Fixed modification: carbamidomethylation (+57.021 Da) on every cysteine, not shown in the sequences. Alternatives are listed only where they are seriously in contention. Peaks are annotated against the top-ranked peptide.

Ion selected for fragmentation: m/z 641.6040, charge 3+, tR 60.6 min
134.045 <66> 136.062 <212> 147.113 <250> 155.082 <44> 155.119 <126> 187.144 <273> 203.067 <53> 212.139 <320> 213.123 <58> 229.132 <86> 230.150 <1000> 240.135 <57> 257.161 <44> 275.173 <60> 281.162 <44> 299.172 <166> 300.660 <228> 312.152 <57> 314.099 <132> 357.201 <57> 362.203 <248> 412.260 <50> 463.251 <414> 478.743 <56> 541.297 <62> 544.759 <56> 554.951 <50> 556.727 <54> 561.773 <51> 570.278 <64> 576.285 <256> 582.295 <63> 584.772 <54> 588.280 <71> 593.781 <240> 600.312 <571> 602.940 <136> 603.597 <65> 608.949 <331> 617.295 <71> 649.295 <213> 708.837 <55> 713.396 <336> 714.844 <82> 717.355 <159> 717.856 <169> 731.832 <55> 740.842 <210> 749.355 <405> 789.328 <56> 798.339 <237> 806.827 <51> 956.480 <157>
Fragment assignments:
147.113	y1
212.139	b2-18
213.123	b2-17
230.150	b2
257.161	y2-18
275.173	y2
299.172	b3-98
300.660	y5^2+
357.201	y6^2+
362.203	y3
412.260	b4-98
463.251	y4
478.743	y8^2+
541.297	b5-98
582.295	y5-18
593.781	y10-98^2+
600.312	y5
608.949	precursor-98^3+
713.396	y6
714.844	y12-98^2+
798.339	y13-98^2+
956.480	y8
Match: TKS(+79.97)IET(+79.97)M(+15.99)NEIHTSQK
Match probability: 0.98
Mods: phosphorylation on S3, phosphorylation on T6 and oxidation on M7
Formula: C72H125N21O34P2S
Monoisotopic mass: 1921.7894 Da
Precursor error: +0.4 ppm
Explained intensity: 59%
Bonds covered: 8 of 14
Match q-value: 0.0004
Protein's organism: Caenorhabditis elegans
Precursor neutral mass: 1921.790 Da

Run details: organism=Caenorhabditis elegans. Sample conditions: material: whole animals, neuronal proteins labelled by TurboID; genotype: pkc-1(nj3) loss of function; pan-neuronal TurboID; time: young adult; extract: streptavidin-enriched proteins, phosphopeptides. The proteins were cleaved with trypsin. Run on Q Exactive HF, fragmented with HCD.